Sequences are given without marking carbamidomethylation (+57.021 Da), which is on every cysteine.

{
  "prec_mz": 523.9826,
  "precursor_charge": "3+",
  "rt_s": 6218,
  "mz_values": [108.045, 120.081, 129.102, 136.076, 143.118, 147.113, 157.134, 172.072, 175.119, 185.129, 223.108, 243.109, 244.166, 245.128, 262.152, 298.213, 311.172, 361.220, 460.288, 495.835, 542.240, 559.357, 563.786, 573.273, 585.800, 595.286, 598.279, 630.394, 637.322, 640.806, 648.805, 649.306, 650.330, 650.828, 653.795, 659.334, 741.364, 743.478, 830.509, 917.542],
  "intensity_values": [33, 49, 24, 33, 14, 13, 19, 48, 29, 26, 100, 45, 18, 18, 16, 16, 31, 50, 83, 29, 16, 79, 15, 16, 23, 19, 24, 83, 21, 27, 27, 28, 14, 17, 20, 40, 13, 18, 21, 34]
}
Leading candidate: GNALLALSSLAVVVSR
Probability correct: 0.99
Alternatives: none close
Chemical formula: C69H124N20O21
Calculated mass: 1568.9250 Da
Precursor error: +0.6 ppm
Share of listed intensity explained: 47%
Cleavages seen: 11 of 15
Protein match: Focadhesin (FOCAD, Q5VW36)
Residues: 958-973
Neutral mass: 1568.926 Da
Residues whose order the peaks leave open: G1-N2, L4-L7
Identified fragments: 175.119: y1 | 262.152: y2 | 361.220: y3 | 460.288: y4 | 559.357: y5 | 630.394: y6 | 743.478: y7 | 830.509: y8 | 917.542: y9 | 172.072: b2 | 243.109: b3 | 245.128: y2-17 | 157.134: int. AL-28 | 185.129: int. AL | 298.213: int. ALL

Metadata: Source species: Homo sapiens. Conditions of this sample: material: kidney tissue; method: LC-MS/MS, Q Exactive HF. Proteolytic enzyme: trypsin. Fragmentation type: HCD.